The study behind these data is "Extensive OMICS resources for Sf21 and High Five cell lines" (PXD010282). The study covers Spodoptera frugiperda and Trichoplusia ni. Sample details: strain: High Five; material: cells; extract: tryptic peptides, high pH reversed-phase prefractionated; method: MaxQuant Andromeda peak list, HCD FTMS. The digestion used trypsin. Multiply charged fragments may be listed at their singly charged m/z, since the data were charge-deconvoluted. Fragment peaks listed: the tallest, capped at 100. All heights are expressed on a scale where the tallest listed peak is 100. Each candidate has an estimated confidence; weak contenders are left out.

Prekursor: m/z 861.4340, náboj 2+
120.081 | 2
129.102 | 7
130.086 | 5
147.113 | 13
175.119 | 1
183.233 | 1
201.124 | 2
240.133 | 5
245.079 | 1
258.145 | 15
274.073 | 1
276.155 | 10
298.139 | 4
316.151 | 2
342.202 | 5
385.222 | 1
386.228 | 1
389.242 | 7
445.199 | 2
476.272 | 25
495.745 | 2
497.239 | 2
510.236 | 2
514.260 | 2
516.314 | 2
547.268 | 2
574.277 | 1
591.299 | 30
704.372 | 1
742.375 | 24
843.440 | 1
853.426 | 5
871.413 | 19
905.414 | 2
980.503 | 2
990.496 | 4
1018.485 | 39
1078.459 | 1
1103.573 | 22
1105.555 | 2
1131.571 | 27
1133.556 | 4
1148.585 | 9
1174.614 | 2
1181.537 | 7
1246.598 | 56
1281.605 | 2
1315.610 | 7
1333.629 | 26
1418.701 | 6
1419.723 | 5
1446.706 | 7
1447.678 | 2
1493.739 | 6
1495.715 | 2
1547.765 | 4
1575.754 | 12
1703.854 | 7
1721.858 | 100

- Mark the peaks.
  120.081 → imm. F
129.102 → y1-H2O
130.086 → y1-NH3
147.113 → y1
201.124 → a2
245.079 → int. DE
258.145 → y2-H2O
276.155 → y2
298.139 → int. IN(+0.98)S-H2O
316.151 → int. IN(+0.98)S
385.222 → b3
389.242 → y3
476.272 → y4
497.239 → b4-NH3
514.260 → b4
574.277 → y5-NH3
591.299 → y5
704.372 → y6
742.375 → b6
871.413 → b7
980.503 → y8
990.496 → a8
1018.485 → b8
1103.573 → a9
1131.571 → b9
1246.598 → b10
1315.610 → b11-H2O
1333.629 → b11
1446.706 → b12
1493.739 → y12
1547.765 → a13
1575.754 → b13
1721.858 → prec

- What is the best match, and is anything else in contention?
  LDRELDEFIN(+0.98)SLEK
Chance of being right: 99%
Not ruled out: none

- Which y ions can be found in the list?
  y1, y2, y3, y4, y5, y6, y8 and y12.

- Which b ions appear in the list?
  b3, b4, b6, b7, b8, b9, b10, b11, b12 and b13.

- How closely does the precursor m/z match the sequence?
  Calculated m/z 861.4332 implies an error of +0.9 ppm.